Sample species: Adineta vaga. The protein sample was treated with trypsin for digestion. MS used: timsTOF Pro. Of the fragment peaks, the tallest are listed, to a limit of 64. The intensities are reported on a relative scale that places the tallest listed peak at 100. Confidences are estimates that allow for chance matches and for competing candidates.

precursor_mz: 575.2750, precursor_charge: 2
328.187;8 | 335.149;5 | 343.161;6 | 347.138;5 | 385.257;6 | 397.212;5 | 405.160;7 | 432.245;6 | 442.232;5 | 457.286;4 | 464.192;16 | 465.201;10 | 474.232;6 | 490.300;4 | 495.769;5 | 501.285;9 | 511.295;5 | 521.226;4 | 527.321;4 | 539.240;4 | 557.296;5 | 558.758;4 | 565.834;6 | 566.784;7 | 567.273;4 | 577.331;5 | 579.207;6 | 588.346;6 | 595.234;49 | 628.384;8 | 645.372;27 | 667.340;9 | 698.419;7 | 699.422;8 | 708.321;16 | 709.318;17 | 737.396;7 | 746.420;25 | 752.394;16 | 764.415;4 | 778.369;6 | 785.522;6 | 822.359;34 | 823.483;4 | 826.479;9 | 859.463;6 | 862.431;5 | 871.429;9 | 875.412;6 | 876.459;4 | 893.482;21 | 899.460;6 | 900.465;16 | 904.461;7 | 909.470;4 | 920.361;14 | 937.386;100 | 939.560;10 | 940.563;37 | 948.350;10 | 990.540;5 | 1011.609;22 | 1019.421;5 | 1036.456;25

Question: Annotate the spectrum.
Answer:
328.19,b3
335.15,y2
343.16,internal DNL
442.23,b4
464.19,y3
595.23,y4
708.32,y5
822.36,y6
920.36,y7-NH3
937.39,y7
1019.42,y8-NH3
1036.46,y8

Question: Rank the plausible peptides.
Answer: IVDNLMEC(+57.02)R
How sure: 0.99
Likely co-fragmented peptide: C(+57.02)PFTGNVSIR, charge 2, m/z 575.79; its peaks: b3 405.16, y5 588.35, y6 645.37, y7 746.42, y8 893.48, y9 990.54